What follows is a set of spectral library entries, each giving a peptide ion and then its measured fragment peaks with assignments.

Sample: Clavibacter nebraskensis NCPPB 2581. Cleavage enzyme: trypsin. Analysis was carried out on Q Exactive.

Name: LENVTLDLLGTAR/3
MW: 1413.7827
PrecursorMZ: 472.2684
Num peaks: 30
102.068 3
124.081 2
133.086 12
171.149 2
175.119 4 y1
177.112 5
201.123 1 internal-VT
215.139 3 a2
229.118 2 internal-LD
243.135 2 b2
269.136 11
301.073 3
325.156 2
330.167 3 internal-TLD
347.204 5 y3
357.177 7 b3
377.062 3
386.213 5 y4-H2O
393.083 2
404.225 100 y4
422.674 2
428.247 8 a4
456.246 4 b4
517.309 62 y5
539.278 4 b5-H2O
557.287 6 b5
630.393 14 y6
652.362 7 b6-H2O
745.415 10 y7
785.396 18 b7
Probability: 99%

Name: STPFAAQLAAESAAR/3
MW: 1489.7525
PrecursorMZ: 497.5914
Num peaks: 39
116.071 3
143.082 2 internal-AA
161.092 4 a2
175.119 2 y1
189.087 4 b2
201.088 1 internal-AE
210.024 2
211.144 1
217.133 4 internal-PF-CO
219.138 3
232.133 24
234.023 2
241.107 2
245.128 7 internal-PF
246.154 2 y2
249.109 4
250.143 23
252.035 1
258.133 3 y5-H2O^2+
265.103 1
265.726 1
272.125 2 internal-AAE
274.054 5
296.648 2
312.910 2
316.165 9 internal-PFA
339.201 2
387.201 10 y4-NH3
404.225 33 y4
515.260 40 y5-H2O
533.267 47 y5
604.303 100 y6
628.344 27 internal-PFAAQL
675.339 54 y7
788.420 29 y8
824.151 8
916.478 15 y9
1036.099 13
1058.532 13
Probability: 99%

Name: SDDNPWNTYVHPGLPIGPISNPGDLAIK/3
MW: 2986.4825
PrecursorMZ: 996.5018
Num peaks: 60
256.144 1 internal-PW-CO
268.165 1 internal-PGL
270.108 1 internal-PGD
284.139 2 internal-PW
318.092 2 b3
387.114 3
398.182 2 internal-NPW
414.123 2 b4-H2O
415.107 1 b4-NH3
432.137 5 b4
444.317 4 y4
454.231 2 internal-PGDLA
478.303 2 internal-PGLPI
501.247 2 internal-TYVH
512.161 3 b5-NH3
529.189 2 b5
562.821 3 y11^2+
567.311 1 internal-PGDLAI
583.296 2
591.329 1 y12^2+
655.311 1
667.353 3
670.243 4
696.399 16 y14^2+
698.247 2 b6-NH3
713.418 27 y7
715.271 2 b6
761.358 2 internal-PWNTYV
768.399 4
801.372 2
812.282 3 b7-NH3
827.457 10 y8
829.313 2 b7
829.976 15 y17^2+
865.428 2
882.439 4
889.501 3 y18-H2O^2+
898.433 8
914.491 29 y9
948.497 7
978.529 4
1027.568 5 y10
1029.574 22 y20^2+
1035.553 5
1080.097 25 y21^2+
1124.632 39 y11
1128.606 8 y22-NH3^2+
1137.116 43 y22^2+
1165.577 19
1181.650 71 y12
1230.653 23
1246.605 10
1278.684 100 y24^2+
1294.730 7 y13
1330.555 7
1375.723 11
1391.788 100 y14
1561.871 10
1597.701 7
1658.948 76 y17
Probability: 99%